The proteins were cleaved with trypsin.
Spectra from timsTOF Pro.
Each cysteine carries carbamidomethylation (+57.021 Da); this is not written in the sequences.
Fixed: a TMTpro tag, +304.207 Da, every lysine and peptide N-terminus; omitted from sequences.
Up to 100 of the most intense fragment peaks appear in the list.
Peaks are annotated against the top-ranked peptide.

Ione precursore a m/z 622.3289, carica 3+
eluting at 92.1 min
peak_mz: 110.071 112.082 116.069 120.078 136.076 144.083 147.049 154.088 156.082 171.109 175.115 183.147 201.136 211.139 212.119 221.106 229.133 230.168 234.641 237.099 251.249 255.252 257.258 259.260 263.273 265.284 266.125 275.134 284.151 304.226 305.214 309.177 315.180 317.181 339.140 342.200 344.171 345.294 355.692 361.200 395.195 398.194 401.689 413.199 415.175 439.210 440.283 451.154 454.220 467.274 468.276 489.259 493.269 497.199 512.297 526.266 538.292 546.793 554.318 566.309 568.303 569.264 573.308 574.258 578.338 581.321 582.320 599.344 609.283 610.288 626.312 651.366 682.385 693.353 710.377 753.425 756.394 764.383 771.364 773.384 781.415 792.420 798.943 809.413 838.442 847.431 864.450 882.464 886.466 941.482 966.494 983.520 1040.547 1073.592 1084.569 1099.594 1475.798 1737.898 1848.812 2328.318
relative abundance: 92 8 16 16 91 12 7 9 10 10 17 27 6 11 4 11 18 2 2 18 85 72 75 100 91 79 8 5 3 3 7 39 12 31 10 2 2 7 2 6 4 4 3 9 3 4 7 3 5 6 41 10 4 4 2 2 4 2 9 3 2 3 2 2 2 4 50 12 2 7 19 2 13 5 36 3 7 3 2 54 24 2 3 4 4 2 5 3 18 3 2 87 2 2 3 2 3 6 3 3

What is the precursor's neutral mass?
Neutral mass = 3 × (m/z − 1.00728) = 1863.965 Da.

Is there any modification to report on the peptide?
Negative.

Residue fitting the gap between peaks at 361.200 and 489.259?
The distance between the peaks is 128.059, which fits the residue mass of glutamine (Q), 128.059.

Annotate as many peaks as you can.
110.071 → H immonium
136.076 → Y immonium
305.214 → intact tag
344.171 → y2-NH3
361.200 → y2
440.283 → a1
468.276 → b1
489.259 → y3
582.320 → b2
609.283 → y4-NH3
626.312 → y4
682.385 → a3
693.353 → b3-NH3
710.377 → b3
753.425 → a4
764.383 → b4-NH3
773.384 → y5
781.415 → b4
809.413 → internal-PIFHQW
864.450 → b5-H2O
882.464 → b5
886.466 → y6
966.494 → y7-NH3
983.520 → y7
1084.569 → y8

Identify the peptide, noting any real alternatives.
  YNQATPIFHQWR: 0.99